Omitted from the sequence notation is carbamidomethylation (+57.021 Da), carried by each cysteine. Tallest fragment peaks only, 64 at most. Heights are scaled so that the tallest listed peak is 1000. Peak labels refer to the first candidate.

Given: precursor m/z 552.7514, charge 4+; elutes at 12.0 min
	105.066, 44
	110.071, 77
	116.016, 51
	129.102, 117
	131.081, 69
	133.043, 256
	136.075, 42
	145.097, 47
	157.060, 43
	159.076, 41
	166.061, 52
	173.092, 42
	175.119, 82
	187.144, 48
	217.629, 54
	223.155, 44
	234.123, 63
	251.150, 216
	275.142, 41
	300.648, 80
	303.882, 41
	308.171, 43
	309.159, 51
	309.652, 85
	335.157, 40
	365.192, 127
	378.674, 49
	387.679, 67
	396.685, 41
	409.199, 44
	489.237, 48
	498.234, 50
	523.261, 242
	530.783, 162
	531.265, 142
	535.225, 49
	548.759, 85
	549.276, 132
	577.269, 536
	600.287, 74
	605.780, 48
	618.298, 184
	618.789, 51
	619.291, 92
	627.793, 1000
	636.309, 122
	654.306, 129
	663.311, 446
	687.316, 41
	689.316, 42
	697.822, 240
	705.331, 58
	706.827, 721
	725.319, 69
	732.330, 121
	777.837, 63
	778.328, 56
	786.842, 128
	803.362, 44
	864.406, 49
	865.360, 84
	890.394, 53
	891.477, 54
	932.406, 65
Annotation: y11++ at 627.793, y13++ at 706.827, y10++ at 577.269, y12++ at 663.311, imm. C(cam) at 133.043, y4 at 523.261, y13-H2O++ at 697.822, b2 at 251.150, b7-H2O at 618.298, b6-H2O at 531.265, b6 at 549.276, y12-H2O++ at 654.306, y14++ at 786.842, b4 at 365.192, b7 at 636.309, y9++ at 548.759, b7-H2O++ at 309.652, b9-H2O at 865.360, y1 at 175.119, imm. H at 110.071, int SA-CO at 131.081, y6 at 725.319, y14-H2O++ at 777.837, b8-H2O at 778.328, y11-H2O++ at 618.789, y8++ at 498.234, int AT-CO at 145.097, a2 at 223.155, b3 at 308.171, int AT at 173.092, imm. Y at 136.075, b6++ at 275.142, int SA at 159.076
Proposed peptide: LHGGPSSCSATGTNRSDQYGR
Match probability: 0.99
Modifications: only the fixed ones; Calculated mass: 2206.9774 Da; Precursor error: -0.4 ppm; Share of listed intensity explained: 75%; Protein match: Protease 1 (P15636); Location: 414-434; Observed mass: 2206.976 Da

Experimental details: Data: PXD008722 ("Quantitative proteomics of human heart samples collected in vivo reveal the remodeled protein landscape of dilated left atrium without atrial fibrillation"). The sample under study is from Homo sapiens. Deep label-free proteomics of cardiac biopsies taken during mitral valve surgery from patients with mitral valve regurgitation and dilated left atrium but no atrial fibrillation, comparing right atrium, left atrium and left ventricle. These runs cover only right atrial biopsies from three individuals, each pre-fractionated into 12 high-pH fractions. Recorded for this sample: material: right atrium biopsy; clinical group: mitral valve regurgitation; fraction: 12. Digestion of the proteins employed trypsin. Recorded with HCD fragmentation (instrument: Q Exactive).